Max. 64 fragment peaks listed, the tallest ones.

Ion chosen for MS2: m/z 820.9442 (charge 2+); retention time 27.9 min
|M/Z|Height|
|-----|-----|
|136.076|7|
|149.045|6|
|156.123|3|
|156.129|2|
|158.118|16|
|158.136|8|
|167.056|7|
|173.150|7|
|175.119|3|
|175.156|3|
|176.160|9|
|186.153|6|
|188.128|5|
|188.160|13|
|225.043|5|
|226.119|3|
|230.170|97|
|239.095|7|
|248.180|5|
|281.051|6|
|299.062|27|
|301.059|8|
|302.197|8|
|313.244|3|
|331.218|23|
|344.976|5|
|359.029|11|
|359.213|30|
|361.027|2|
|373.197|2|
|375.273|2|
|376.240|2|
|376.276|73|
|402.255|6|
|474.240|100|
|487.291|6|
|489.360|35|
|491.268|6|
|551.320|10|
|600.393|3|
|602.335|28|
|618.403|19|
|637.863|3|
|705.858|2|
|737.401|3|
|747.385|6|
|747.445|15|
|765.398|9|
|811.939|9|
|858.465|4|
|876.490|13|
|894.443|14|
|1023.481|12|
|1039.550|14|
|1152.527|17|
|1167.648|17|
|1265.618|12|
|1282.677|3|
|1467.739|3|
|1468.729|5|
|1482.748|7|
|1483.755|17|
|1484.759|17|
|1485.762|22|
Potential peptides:
#1 EDK[TMT6plex]YEEEIK[TMT6plex] | 0.99
Formula: C67[13C]8H119N13[15N]2O25; Precursor error: +1.7 ppm; Neutral mass: 1639.874 Da; Stretches of unproven order: E1-K3
Matched peaks: 376.276 = y1 | 489.360 = y2 | 618.403 = y3 | 747.445 = y4 | 876.490 = y5 | 1039.550 = y6 | 602.335 = b3 | 765.398 = b4 | 894.443 = b5 | 1023.481 = b6 | 1152.527 = b7 | 1265.618 = b8 | 600.393 = y3-H2O | 747.385 = b4-H2O | 737.401 = a4 | 811.939 = precursor-H2O++ | 136.076 = Imm-Y | 230.170 = tag ion

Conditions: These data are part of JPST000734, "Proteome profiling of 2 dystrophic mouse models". Source organism: Mus musculus. Recorded for this sample: strain: C57BL/6 background; material: tibialis anterior muscle; health: mixed: healthy and Duchenne muscular dystrophy models; multiplexed genotypes: wild type, mdx, mdx52 (3 mice each); fraction: IEF fraction 32. The protease used was trypsin. Fragment spectra were generated by HCD and measured on Q Exactive.